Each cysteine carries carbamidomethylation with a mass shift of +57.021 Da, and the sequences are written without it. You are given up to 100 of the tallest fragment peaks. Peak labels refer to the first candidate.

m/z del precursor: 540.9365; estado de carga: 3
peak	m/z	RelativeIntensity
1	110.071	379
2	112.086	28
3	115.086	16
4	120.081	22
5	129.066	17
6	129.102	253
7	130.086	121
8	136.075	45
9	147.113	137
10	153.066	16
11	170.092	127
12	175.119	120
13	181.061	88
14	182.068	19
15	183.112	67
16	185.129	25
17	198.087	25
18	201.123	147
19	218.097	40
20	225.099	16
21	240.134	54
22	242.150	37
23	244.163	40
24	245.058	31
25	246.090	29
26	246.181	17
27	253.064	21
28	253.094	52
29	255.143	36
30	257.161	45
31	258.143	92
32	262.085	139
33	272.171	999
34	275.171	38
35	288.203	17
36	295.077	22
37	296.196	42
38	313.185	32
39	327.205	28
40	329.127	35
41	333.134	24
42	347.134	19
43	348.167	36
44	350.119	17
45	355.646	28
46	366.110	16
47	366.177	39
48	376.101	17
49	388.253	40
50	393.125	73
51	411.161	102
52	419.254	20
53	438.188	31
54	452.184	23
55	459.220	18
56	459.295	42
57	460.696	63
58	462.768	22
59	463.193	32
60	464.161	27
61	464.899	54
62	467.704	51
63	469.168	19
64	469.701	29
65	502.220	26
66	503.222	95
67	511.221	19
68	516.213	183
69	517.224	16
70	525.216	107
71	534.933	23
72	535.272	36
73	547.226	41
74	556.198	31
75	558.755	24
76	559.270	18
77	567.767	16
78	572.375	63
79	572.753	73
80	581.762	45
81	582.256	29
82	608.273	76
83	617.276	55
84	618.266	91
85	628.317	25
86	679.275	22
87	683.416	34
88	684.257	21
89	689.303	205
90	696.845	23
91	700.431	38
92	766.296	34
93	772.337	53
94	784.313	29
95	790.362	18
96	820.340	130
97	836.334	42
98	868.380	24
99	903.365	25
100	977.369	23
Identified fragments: 110.07 -> Imm-H; 129.10 -> y1-H2O+; 130.09 -> y1-NH3+; 147.11 -> y1+; 201.12 -> a2+; 257.16 -> y2-H2O+; 258.14 -> y2-NH3+; 275.17 -> y2+; 313.19 -> int. QLA; 348.17 -> b3-H2O+; 366.18 -> b3+; 388.25 -> y3+; 419.25 -> y7++; 452.18 -> b8-H2O++; 459.30 -> y4+; 462.77 -> y8++; 463.19 -> b4-H2O+; 464.90 -> y12+++; 469.17 -> int. HDSE; 516.21 -> b9-H2O++; 525.22 -> b9++; 534.93 -> prec-H2O+++; 535.27 -> prec-H2O+++ isotope; 572.38 -> y5+; 572.75 -> b10-H2O++; 581.76 -> b10++; 608.27 -> b11-H2O++; 617.28 -> b11++; 628.32 -> y11++; 679.28 -> b6-H2O+; 696.85 -> y12++; 700.43 -> y6+; 766.30 -> b7-H2O+; 784.31 -> b7+; 903.37 -> b8-H2O+
Sequence: EVHDSESHQLALQK 0.99
Molecular formula: C68H109N21O25; Calculated monoisotopic mass: 1619.7903 Da; Intensity explained: 39%; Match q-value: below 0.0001; Source protein: Serine/threonine-protein kinase MRCK beta (Cdc42bpb, Q7TT50); Position in protein: 718-731; Protein's organism: Mus musculus; Stretches of unproven order: E1-V2, D4-E6
Probably co-isolated: NM(ox)MAACDPR [z=2] - 175.12 -> y1+; 262.09 -> b2+; 272.17 -> y2+; 393.13 -> b3+; 464.16 -> b4+; 547.23 -> y4+; 618.27 -> y5+; 689.30 -> y6+; 820.34 -> y7+

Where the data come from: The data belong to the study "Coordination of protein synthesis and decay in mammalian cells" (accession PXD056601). Sample organism: Mus musculus. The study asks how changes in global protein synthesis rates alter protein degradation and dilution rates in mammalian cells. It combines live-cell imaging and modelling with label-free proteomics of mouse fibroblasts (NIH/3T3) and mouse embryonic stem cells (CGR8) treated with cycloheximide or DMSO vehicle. The sample was digested using trypsin. Instrument: Orbitrap Exploris 480; fragmentation: HCD.